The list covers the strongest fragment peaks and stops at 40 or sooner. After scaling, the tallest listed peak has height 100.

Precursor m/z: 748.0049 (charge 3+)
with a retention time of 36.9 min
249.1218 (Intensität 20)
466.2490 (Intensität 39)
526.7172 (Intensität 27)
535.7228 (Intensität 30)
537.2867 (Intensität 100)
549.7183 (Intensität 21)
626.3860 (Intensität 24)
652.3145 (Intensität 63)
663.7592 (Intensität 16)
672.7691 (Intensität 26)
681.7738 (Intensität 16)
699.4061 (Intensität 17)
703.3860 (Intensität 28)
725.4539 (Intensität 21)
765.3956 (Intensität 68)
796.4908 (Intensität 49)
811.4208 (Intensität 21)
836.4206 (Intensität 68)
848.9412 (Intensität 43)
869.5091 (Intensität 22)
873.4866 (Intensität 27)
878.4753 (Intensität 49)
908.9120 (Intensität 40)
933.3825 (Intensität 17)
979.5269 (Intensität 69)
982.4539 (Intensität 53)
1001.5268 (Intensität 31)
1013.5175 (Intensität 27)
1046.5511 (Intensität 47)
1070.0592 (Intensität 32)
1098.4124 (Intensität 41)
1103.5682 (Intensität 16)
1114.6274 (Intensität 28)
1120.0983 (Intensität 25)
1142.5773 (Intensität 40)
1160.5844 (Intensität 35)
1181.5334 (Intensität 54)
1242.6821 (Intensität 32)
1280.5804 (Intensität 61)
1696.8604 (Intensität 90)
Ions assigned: no ion series assigned
Possible peptides:
1. IWC(cam)FAPDTNGPNM(ox)M(ox)IDVTK [uncertain]

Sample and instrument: Organism: Polytomella sp. SAG 198.80. The enzyme used for digestion was trypsin. Acquired on Q Exactive HF.